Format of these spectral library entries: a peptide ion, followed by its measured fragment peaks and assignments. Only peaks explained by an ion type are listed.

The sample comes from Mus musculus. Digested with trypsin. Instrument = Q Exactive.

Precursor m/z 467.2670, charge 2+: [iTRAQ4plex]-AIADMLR
(104.053 70) (Imm-M)
(112.087 69) (Imm-R-NH3)
(145.108 408) (intact tag)
(158.092 218) (y1-NH3+)
(175.119 1000) (y1+)
(188.151 152) (a1+)
(216.146 226) (b1+)
(271.176 183) (y2-NH3+)
(288.203 280) (y2+)
(300.155 75) (IAD internal)
(318.111 72) (ADM internal)
(329.231 105) (b2+)
(400.268 113) (b3+)
(402.216 69) (y3-NH3+)
(419.243 610) (y3+)
(515.295 637) (b4+)
(534.270 80) (y4+)
(605.308 245) (y5+)
(646.334 164) (b5+)
(718.392 323) (y6+)
Assignment confidence: high, 99%

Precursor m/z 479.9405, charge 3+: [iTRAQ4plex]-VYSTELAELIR
(102.055 194) (Imm-E)
(136.076 484) (Imm-Y)
(145.108 309) (intact tag)
(158.092 231) (y1-NH3+)
(175.119 1000) (y1+)
(201.087 141) (AE internal)
(244.177 229) (b1+)
(271.175 164) (y2-NH3+)
(288.203 179) (y2+)
(401.286 293) (y3+)
(476.261 268) (b3-H2O+)
(530.331 350) (y4+)
(577.308 156) (b4-H2O+)
(601.367 332) (y5+)
(706.353 120) (b5-H2O+)
(714.451 192) (y6+)
(724.367 154) (b5+)
Assignment confidence: high, 99%

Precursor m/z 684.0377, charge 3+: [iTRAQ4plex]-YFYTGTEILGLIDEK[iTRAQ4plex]
(102.055 140) (Imm-E)
(120.081 188) (Imm-F)
(136.076 139) (Imm-Y)
(143.118 85) (LG-CO internal)
(145.109 227) (intact tag)
(171.113 57) (LG internal)
(229.118 65) (ID internal)
(284.197 92) (ILG internal)
(291.215 653) (y1+)
(308.173 151) (b1+)
(402.246 361) (y2-H2O+)
(420.257 1000) (y2+)
(455.242 253) (b2+)
(535.284 683) (y3+)
(590.310 186) (a3+)
(618.304 405) (b3+)
(648.369 536) (y4+)
(701.341 182) (b4-H2O+)
(719.352 197) (b4+)
(758.362 80) (b5-H2O+)
(761.452 137) (y5+)
(776.375 192) (b5+)
(818.474 686) (y6+)
(859.411 410) (b6-H2O+)
(877.423 175) (b6+)
(931.556 183) (y7+)
(988.453 399) (b7-H2O+)
(1006.463 853) (b7+)
(1119.547 215) (b8+)
(1289.656 51) (b10+)
Assignment confidence: high, 99%

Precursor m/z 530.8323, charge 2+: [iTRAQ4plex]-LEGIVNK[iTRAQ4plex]
(145.108 1000) (intact tag)
(230.198 253) (a1+)
(258.193 386) (b1+)
(291.215 828) (y1+)
(300.156 133) (EGI internal)
(359.245 91) (a2+)
(387.235 129) (b2+)
(388.232 171) (y2-NH3+)
(405.258 834) (y2+)
(444.258 505) (b3+)
(504.327 730) (y3+)
(557.342 413) (b4+)
(617.412 116) (y4+)
(656.412 194) (b5+)
(674.434 524) (y5+)
(785.467 164) (y6-H2O+)
(786.453 160) (y6-NH3+)
(803.478 492) (y6+)
Assignment confidence: high, 99%